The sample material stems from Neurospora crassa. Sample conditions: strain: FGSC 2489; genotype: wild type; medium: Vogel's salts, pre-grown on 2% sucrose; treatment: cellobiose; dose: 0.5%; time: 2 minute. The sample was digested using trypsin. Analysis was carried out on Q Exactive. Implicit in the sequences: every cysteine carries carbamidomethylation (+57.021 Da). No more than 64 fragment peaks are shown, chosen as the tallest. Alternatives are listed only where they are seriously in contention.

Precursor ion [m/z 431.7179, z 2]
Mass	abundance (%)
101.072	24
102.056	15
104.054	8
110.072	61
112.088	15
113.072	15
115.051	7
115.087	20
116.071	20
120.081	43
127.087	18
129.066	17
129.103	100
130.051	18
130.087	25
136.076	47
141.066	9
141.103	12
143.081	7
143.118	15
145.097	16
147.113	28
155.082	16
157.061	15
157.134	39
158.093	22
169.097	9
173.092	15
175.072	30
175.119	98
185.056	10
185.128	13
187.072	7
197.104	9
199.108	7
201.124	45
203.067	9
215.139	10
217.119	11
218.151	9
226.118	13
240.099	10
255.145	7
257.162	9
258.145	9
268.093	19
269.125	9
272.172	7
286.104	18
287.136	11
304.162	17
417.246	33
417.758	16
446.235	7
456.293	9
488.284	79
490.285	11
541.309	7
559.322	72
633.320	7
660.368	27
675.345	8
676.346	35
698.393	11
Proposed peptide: DSTAALER (prob. 99%)
Mods: none
Chemical formula: C34H59N11O15
Intensity explained: 34%
Bonds covered: 6 of 7
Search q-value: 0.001
Protein's organism: Neurospora crassa
Measured neutral mass: 861.421 Da
Fragment ions:
175.119: y1
488.284: y4
559.322: y5
417.246: y3
175.072: a2
660.368: y6
158.093: y1-NH3
286.104: b3-H2O
304.162: y2
102.056: immonium E
112.088: immonium R-NH3
287.136: y2-NH3
185.056: b2-H2O
203.067: b2
541.309: y5-H2O